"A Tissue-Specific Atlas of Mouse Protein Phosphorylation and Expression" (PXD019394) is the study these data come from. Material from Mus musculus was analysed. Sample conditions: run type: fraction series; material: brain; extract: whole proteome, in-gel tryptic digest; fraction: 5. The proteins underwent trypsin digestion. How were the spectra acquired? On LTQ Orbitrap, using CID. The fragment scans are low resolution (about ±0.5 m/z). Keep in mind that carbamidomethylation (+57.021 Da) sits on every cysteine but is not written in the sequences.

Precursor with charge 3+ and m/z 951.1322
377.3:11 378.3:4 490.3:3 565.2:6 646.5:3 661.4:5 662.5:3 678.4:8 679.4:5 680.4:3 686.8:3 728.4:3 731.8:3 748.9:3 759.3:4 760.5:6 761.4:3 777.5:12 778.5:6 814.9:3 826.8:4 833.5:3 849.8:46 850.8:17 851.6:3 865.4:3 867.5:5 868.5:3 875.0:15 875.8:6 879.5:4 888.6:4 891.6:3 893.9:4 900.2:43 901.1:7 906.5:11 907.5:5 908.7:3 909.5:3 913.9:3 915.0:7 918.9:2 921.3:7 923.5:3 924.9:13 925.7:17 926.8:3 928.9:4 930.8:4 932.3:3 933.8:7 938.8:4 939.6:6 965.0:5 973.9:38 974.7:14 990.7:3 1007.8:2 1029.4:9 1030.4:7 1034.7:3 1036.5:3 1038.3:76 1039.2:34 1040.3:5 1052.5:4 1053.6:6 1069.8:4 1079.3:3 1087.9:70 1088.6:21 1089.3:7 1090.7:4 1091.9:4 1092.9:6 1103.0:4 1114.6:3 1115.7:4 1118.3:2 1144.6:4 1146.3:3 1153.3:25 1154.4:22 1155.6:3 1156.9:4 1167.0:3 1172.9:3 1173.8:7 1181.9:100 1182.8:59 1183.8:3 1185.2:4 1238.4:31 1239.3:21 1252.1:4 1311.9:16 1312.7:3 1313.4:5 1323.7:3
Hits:
- NDFLGMVEFTPQTLQQKPPN[+0.9840]GWFR (confidence 60%)
- NDFLGMVEFTPQTLQQ[+0.9840]KPPNGWFR (confidence 10%)
- NDFLGMVEFTPQTLQ[+0.9840]QKPPNGWFR (confidence 10%)
- NDFLGMVEFTPQ[+0.9840]TLQQKPPNGWFR (confidence 5%)
Same sequence; the site is what is uncertain.
Source protein: RasGAP-activating-like protein 1 (Rasal1, Q9Z268); Organism: Mus musculus; Observed mass: 2850.375 Da
Peak annotations (first sequence):
mz,ion
377.3,b3
378.3,b3+i
490.3,b4
678.4,b6
777.5,y6 or b7
849.8,y14²⁺
875.0,y22³⁺
900.2,y15²⁺
906.5,b8
907.5,b8+i
925.7,b16²⁺
973.9,y16²⁺
1038.3,y17²⁺ or b18²⁺
1053.6,b9
1087.9,y18²⁺
1153.3,y19²⁺
1181.9,y20²⁺
1238.4,y21²⁺
1311.9,y22²⁺